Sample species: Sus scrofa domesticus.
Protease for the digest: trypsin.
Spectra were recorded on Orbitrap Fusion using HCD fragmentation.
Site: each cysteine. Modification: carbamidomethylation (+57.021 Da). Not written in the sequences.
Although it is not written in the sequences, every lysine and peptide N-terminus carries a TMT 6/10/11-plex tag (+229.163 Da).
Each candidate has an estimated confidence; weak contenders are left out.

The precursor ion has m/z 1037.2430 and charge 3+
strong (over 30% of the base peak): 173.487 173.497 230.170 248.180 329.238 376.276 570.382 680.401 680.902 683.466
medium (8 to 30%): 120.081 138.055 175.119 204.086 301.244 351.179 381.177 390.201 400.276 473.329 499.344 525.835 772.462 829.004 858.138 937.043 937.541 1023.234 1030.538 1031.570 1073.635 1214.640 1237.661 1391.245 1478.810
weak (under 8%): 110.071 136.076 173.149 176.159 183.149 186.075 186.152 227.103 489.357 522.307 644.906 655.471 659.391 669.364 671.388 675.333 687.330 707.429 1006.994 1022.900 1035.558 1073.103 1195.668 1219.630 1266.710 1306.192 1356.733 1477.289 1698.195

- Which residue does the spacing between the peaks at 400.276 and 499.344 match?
  Spacing 99.068 -> valine (V), residue mass 99.068.

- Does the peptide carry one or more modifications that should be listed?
  No.

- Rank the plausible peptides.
    VAVAIPNRPPDAILTDTTSLNQAALYR (prob. 99%)

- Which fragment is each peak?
  immonium Y (136.076); y(1) (175.119); intact tag (230.170); a(1) (301.244); b(1) (329.238); internal PPDA (381.177); b(2) (400.276); b(3) (499.344); y(4) (522.307); b(8)^2 (525.835); b(4) (570.382); a(5) (655.471); b(11)^2 (680.401); b(11)^2 iso1 (680.902); b(5) (683.466); b(13)^2 (772.462); b(14)^2 (829.004); b(16)^2 (937.043); b(16)^2 iso1 (937.541); y(19)^2 (1030.538); p-NH3^3 (1031.570); y(9) (1035.558); y(11) (1237.661); y(24)^2 (1306.192); y(26)^2 (1391.245)